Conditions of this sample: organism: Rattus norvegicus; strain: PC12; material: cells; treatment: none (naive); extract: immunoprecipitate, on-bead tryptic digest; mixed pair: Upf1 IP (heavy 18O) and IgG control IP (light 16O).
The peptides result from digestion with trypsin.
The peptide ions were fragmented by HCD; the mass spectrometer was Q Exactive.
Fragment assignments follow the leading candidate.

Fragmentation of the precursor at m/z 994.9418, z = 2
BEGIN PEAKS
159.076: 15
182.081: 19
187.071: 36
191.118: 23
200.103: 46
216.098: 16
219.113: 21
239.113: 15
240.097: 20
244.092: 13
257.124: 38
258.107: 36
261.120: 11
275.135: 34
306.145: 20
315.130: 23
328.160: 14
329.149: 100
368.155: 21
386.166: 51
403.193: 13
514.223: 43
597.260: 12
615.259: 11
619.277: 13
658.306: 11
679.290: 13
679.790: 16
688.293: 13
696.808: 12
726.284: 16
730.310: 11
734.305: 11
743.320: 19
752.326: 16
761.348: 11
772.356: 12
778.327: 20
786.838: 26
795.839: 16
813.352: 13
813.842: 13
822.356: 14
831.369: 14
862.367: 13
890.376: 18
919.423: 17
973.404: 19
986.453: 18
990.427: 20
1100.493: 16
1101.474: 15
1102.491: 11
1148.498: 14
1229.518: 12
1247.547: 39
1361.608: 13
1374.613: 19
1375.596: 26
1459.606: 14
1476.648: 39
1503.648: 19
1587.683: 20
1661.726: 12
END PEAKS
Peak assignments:
ion	m/z
y(1)+	182.081
y(2)+	329.149
y(8)+	986.453
y(9)+	1100.493
y(11)+	1361.608
b(2)+	187.071
b(3)+	258.107
b(4)+	386.166
b(5)+	514.223
y(5)-H2O+	597.260
b(3)-H2O+	240.097
b(4)-H2O+	368.155
b(11)-NH3+	1229.518
b(11)-NH3++	615.259
b(12)-NH3++	679.290
b(13)-NH3++	743.320
b(14)-NH3++	786.838
b(15)-NH3++	822.356
a(2)+	159.076
int AF-CO	191.118
int AQ	200.103
int QS	216.098
int AF	219.113
int DQ	244.092
int QQ	257.124
int SAF	306.145
int DAQ	315.130
int AQQ	328.160
b(12)-NH3++ 13C	679.790
Sequence: ADAQQNNFNKDQQSAFY, 99%
PTMs: none; Formula: C85H121N25O31; Calculated monoisotopic mass: 1987.8660 Da; Error: +1.5 ppm; Bond coverage: 9 of 16; Termini: one end was not made by the enzyme